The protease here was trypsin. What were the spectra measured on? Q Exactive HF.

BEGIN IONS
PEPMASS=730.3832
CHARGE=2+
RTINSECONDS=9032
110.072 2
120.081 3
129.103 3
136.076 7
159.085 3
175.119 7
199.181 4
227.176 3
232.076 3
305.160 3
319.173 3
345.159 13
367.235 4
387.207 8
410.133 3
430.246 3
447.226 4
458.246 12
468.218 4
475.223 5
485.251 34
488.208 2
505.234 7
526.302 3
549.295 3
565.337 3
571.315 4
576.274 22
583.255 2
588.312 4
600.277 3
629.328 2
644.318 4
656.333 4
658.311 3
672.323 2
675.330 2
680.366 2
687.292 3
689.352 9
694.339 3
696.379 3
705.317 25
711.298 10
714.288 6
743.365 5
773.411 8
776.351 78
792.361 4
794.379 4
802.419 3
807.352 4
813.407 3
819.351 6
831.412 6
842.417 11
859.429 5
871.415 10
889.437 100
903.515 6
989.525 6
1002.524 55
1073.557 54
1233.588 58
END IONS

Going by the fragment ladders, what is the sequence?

For the precursor at m/z 730.3832 in charge state 2+, the neutral mass is 1458.752 Da.

Reading the y ions from the C-terminus, with water plus a proton (19.018) as the start:
y1 175.119: +156.101 = R
y3 319.173: +144.054 = a gap consistent with G + S
y ion 505.234: +186.061 = a gap consistent with W, or A + D, or E + G
y ion 576.274: +71.040 = A
y ion 705.317: +129.043 = E
y ion 776.351: +71.034 = A
y ion 889.437: +113.086 = L/I
y ion 1002.524: +113.087 = L/I
y ion 1073.557: +71.033 = A
y ion 1233.588: +160.031 = C(+57.02)
Beyond the last y ion, up to the whole peptide (MH+): 226.17 = perhaps L/I + L/I

b ions in order from the N-terminus, measured from a proton (1.007):
b2 227.176: +226.169 = perhaps L/I + L/I
b3 387.207: +160.031 = C(+57.02)
b4 458.246: +71.039 = A

Together the steps give {226.169}C(cam)ALLAEA{186.061}{144.054}R, with each open stretch written as its mass. Leu and Ile weigh the same, so both are written L.

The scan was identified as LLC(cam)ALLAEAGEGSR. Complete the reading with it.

LL accounts for the 226.169 gap (calc. 226.168).
GE accounts for the 186.061 gap (calc. 186.064).
GS accounts for the 144.054 gap (calc. 144.053).
Its calculated mass is 1458.750 Da, and the precursor gives 1458.752.

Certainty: very high, 99%
Annotation: 889.437 (y(9)), 776.351 (y(8)), 1233.588 (y(12)), 1002.524 (y(10)), 1073.557 (y(11)), 705.317 (y(7)), 576.274 (y(6)), 345.159 (internal LC(cam)A), 458.246 (b(4)), 387.207 (b(3)), 175.119 (y(1)), 505.234 (y(5)), 199.181 (a(2)), 319.173 (y(3)), 232.076 (internal C(cam)A), 227.176 (b(2)), 430.246 (a(4)), 488.208 (y(5)-NH3)